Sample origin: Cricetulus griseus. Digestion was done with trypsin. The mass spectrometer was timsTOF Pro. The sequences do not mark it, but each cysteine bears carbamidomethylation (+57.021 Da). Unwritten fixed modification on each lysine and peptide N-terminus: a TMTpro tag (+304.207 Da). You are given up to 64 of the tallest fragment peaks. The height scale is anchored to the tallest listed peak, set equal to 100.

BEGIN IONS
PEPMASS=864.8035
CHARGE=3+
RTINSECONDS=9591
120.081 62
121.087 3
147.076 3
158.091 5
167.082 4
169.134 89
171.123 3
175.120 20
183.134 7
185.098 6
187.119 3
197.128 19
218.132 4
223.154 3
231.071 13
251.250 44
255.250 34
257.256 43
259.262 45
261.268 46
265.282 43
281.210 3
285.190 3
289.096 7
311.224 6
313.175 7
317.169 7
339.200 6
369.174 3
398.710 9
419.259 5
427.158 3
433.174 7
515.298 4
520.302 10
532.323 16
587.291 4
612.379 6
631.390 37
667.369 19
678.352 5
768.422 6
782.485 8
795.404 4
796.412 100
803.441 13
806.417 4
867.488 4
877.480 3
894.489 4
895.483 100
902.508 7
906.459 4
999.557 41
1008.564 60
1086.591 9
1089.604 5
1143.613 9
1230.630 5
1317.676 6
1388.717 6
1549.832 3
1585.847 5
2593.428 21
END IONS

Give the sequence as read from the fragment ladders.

The precursor's neutral mass is 2591.389 Da, given m/z 864.8035 and charge 3+.

y series read C-terminus first; origin at water plus a proton (19.018):
y1 175.120: +156.102 = R
y? 532.323: +357.203 = an unread stretch
y? 631.390: +99.067 = V
y? 803.441: +172.051 = possibly D + G
y? 902.508: +99.067 = V
y? 999.557: +97.049 = P
y? 1086.591: +87.034 = S
y? 1143.613: +57.022 = G
y? 1230.630: +87.017 = S
y? 1317.676: +87.046 = S
y? 1388.717: +71.041 = A
Step from the last y ion to MH+: 1203.68 = an unread stretch

The b ions, taken from the N-terminus, build up from a proton (1.007):
b1 419.259: +418.252 = N with the terminal +304.21
b2 520.302: +101.043 = T
b3 667.369: +147.067 = F
b4 796.412: +129.043 = E
b5 895.483: +99.071 = V
b6 1008.564: +113.081 = L/I

The complement of y 1388.717 lies 196.12 from b 1008.564: possibly P + V

Reading, N- to C-terminus: NTFEVL{196.12}ASSGSPV{172.051}V{357.203}R (unresolved stretches are given as masses). L = Leu or Ile.

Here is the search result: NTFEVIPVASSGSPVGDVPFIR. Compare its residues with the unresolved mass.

196.12 = PV (calculated 196.121)
172.051 = GD (calculated 172.048)
357.203 = PFI (calculated 357.205)
The whole peptide comes to 2591.392 Da, against 2591.389 measured.

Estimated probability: 99%
Marked peaks: {"y1 +R": 175.120, "y4 +PFI": 532.323, "y5 +V": 631.390, "y7 +GD": 803.441, "y8 +V": 902.508, "y9 +P": 999.557, "y10 +S": 1086.591, "y11 +G": 1143.613, "y12 +S": 1230.630, "y13 +S": 1317.676, "y14 +A": 1388.717, "b1 +N": 419.259, "b2 +T": 520.302, "b3 +F": 667.369, "b4 +E": 796.412, "b5 +V": 895.483, "b6 +I": 1008.564, "y1-NH3": 158.091, "y4-NH3": 515.298, "b5-H2O": 877.480, "a4": 768.422, "a5": 867.488, "internal PV-CO": 169.134, "internal PV": 197.128, "internal PVGD": 369.174, "immonium F": 120.081}
Apparently also in the isolation window: NVCQTCLLDLEYGLPIQVR (3+), giving y5 612.379, b3 678.352, y7 782.485, b4 806.417